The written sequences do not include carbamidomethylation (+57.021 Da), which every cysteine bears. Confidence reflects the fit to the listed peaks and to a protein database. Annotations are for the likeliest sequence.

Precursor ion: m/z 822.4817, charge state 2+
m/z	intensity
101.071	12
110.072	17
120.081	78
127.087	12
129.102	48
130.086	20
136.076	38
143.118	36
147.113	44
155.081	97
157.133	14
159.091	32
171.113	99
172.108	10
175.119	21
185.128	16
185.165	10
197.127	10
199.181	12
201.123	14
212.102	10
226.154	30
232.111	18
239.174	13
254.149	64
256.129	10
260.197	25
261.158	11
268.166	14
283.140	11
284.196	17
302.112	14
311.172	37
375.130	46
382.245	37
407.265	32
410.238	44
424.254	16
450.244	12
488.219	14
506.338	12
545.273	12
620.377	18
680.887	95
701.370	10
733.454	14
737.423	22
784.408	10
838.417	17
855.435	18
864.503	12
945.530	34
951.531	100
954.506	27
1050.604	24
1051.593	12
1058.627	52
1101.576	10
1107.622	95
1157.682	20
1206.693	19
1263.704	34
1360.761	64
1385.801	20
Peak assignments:
147.113,y1
260.197,y2
407.265,y3
506.338,y4
620.377,y5
733.454,y6
864.503,y7
951.531,y8
1050.604,y9
1107.622,y10
1206.693,y11
1263.704,y12
1360.761,y13
680.887,y13²⁺
737.423,y14²⁺
171.113,b2
284.196,b3
129.102,y1-H2O
130.086,y1-NH3
143.118,a2
127.087,internal-PG-CO
155.081,internal-PG
157.133,internal-AL-CO
185.128,internal-AL
254.149,internal-PGV
261.158,internal-FL
268.166,internal-LPG
311.172,internal-PGVG
410.238,internal-PGVGV
120.081,F immonium
Putative IDs:
1) VALPGVGVSMLNVFLK (confident, 99%)
PTMs: none | Molecular formula: C77H130N18O19S | Precursor error: +0.5 ppm | Share of listed intensity explained: 65% | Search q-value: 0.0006 | Source protein: Cytochrome c oxidase subunit 6A1, mitochondrial (Cox6a1, P43024) | Location: 47-62 | Protein's organism: Mus musculus | Specificity: one end was not made by the enzyme

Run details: The biological material was derived from Mus musculus. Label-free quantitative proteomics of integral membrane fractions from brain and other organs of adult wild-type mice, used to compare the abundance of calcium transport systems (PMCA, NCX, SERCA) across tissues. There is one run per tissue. Recorded for this sample: genotype: wild type; material: spleen; extract: integral membrane fraction (carbonate-extracted); time: adult. Cleavage enzyme: trypsin.